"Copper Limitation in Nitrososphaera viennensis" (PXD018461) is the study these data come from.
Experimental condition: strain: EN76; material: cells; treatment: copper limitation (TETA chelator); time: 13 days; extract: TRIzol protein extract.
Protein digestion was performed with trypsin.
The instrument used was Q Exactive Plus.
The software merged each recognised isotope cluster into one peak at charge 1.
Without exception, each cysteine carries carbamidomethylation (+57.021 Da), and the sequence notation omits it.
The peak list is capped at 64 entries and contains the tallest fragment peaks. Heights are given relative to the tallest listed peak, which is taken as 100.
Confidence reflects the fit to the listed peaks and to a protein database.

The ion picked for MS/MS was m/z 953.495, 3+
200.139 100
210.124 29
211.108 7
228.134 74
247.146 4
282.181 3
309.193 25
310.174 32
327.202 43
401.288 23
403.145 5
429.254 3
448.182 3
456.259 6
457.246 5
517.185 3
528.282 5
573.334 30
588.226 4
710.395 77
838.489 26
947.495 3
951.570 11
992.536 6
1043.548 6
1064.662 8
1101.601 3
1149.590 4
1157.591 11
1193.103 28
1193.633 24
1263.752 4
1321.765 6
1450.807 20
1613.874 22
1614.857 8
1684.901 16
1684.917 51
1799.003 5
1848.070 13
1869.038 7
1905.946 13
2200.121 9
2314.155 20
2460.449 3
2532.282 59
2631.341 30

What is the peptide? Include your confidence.
#1 QVVFANDTDAIAYEQELLKHGDIIR | very high, 99%

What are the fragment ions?
401.29 (y3 +IIR); 573.33 (y5 +GD); 710.40 (y6 +H); 838.49 (y7 +K); 951.57 (y8 +L); 1064.66 (y9 +L); 1321.77 (y11 +QE); 1450.81 (y12 +E); 1613.87 (y13 +Y); 1684.90 (y14 +A); 1869.04 (y16 +AI); 992.54 (y17²⁺ +D); 2200.12 (y19 +DT); 2314.16 (y20 +N); 1157.59 (y20²⁺); 1193.10 (y21²⁺ +A); 2532.28 (y22 +F); 2631.34 (y23 +V); 228.13 (b2 +QV); 327.20 (b3 +V); 210.12 (b2-H2O); 211.11 (b2-NH3); 309.19 (b3-H2O); 310.17 (b3-NH3); 456.26 (b4-H2O); 457.25 (b4-NH3); 528.28 (b5-NH3); 200.14 (a2); 947.50 (p-H2O³⁺); 247.15 (internal VF); 403.15 (internal DTDA); 448.18 (internal FAND)

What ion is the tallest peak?
m/z 200.139 represents a2, namely the first 2 residues (QV), charge 1+, minus CO.

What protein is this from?
HNH endonuclease 5 domain-containing protein (NVIE_028910, A0A060HVU0), residues 138 to 162.

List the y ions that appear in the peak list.
y3, y5, y6, y7, y8, y9, y11, y12, y13, y14, y16, y17, y19, y20, y21, y22 and y23.